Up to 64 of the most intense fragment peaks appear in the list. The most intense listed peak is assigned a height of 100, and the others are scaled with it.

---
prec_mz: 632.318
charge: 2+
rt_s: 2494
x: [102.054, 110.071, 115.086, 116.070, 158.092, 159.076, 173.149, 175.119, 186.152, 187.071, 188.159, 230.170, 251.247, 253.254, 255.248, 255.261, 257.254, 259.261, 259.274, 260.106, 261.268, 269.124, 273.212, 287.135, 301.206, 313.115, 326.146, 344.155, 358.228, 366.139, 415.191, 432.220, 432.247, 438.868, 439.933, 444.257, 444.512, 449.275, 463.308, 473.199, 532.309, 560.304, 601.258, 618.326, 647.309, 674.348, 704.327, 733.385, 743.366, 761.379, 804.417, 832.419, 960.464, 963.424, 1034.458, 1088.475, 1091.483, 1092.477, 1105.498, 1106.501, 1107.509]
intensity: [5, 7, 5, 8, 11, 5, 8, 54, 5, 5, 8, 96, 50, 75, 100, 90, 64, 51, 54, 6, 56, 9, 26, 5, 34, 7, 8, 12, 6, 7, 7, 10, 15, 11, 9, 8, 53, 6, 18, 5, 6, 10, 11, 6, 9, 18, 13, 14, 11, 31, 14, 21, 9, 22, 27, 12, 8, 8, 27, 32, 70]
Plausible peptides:
#1 (tmt)-AMQGGSAAGER, 99%
Explained intensity: 32%
Bond coverage: 9 of 10
Neutral mass: 1262.621 Da
Residues whose order the peaks leave open: A8-G9
Peak identities: 230.170 whole tag, 175.119 y1, 301.206 b1, 761.379 b6, 273.212 a1, 963.424 y10, 832.419 b7, 674.348 b5, 432.247 b2, 733.385 a6, 804.417 a7, 704.327 y8, 344.155 y3-NH3, 743.366 b6-H2O, 158.092 y1-NH3, 432.220 y4, 560.304 b3, 960.464 b9, 647.309 y7, 415.191 y4-NH3, 532.309 a3, 287.135 y2-NH3, 102.054 E immonium

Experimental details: Sample from Mytilus galloprovincialis. The proteins were cleaved with trypsin. Instrument of acquisition: LTQ Orbitrap Elite.